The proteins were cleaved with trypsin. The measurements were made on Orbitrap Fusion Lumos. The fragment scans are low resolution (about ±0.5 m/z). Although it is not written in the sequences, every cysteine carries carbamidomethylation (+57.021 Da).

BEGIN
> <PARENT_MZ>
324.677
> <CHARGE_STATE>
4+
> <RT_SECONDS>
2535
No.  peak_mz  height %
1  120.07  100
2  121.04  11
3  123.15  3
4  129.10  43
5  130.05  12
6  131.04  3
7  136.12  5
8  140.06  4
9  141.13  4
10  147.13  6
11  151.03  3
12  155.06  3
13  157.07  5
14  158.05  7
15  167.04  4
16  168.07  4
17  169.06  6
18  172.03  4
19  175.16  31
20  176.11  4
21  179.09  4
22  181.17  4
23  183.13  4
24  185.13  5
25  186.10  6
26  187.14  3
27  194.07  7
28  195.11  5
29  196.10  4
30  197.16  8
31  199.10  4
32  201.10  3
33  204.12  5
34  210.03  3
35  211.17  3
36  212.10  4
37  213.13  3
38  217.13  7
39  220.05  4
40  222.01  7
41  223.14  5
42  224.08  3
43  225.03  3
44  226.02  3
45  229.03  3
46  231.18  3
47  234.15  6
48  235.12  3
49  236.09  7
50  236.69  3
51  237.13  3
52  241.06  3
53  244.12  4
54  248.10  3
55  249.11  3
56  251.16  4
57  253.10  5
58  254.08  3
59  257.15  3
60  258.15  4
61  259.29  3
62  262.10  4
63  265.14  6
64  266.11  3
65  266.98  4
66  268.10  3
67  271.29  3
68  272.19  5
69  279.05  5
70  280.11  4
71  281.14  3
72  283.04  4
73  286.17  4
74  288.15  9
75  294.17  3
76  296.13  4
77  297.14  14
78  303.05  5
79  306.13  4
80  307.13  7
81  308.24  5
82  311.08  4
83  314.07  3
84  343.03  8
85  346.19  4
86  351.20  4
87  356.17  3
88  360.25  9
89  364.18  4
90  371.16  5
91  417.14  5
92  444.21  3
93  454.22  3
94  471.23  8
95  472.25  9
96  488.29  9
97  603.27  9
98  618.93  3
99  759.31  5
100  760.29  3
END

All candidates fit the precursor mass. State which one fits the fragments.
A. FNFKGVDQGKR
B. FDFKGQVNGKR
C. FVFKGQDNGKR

Option A: FNFKGVDQGKR. Matching b and y ions: 13 for A, 9 for B and 7 for C.

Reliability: 99%
Annotation: y1 at 175.16; y3 at 360.25; y4 at 488.29; y5 at 603.27; b2 at 262.10; Imm-F at 120.07